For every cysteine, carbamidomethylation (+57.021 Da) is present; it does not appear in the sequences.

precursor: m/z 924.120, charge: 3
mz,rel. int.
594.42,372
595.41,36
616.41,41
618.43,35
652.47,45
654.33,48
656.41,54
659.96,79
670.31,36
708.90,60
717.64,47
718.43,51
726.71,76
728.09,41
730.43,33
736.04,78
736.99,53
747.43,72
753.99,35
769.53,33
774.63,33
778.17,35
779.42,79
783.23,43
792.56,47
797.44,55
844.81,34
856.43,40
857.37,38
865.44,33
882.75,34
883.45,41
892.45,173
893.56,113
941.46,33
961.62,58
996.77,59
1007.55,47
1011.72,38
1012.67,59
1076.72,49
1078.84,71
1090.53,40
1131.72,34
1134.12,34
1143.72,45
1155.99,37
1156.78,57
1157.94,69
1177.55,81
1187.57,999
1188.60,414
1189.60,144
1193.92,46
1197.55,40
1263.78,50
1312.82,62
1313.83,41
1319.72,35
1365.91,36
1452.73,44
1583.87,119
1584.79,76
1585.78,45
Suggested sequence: KQDIMYIN(deam)GLSTSMPEDVQLEMVK - 98%
PTMs: deamidation on N8
Molecular formula: C119H196N28O41S3
Calculated mass: 2769.3275 Da
Matched intensity: 61%
Backbone bonds with an ion: 14 of 23
From protein: tRNA uridine 5-carboxymethylaminomethyl modification enzyme MnmG (mnmG, Q602E7)
Protein positions: 307-330
Organism: Mesomycoplasma hyopneumoniae
Peak labels: 1187.57 y10, 1188.60 y10+i, 594.42 y10^2, 892.45 b7, 1583.87 b14, 893.56 b7+i, 1177.55 b10, 779.42 b6, 1584.79 b14+i, 747.43 y6, 1012.67 b18^2, 961.62 y8, 797.44 y14^2, 1076.72 b19^2, 1007.55 b8, 792.56 b14^2, 1143.72 y20^2, 1452.73 b13, 616.41 b5, 1090.53 y9, 1197.55 b21^2, 753.99 y13^2, 730.43 y6-NH3

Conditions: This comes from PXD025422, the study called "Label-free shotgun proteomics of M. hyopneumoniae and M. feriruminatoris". Species listed for the study: Mesomycoplasma hyopneumoniae 232 and Mycoplasma feriruminatoris. Digestion was done with trypsin. The fragmentation method was CID, and the measurements were made on LTQ Orbitrap Velos. Fragments were measured at unit resolution, so match them within 0.5 m/z.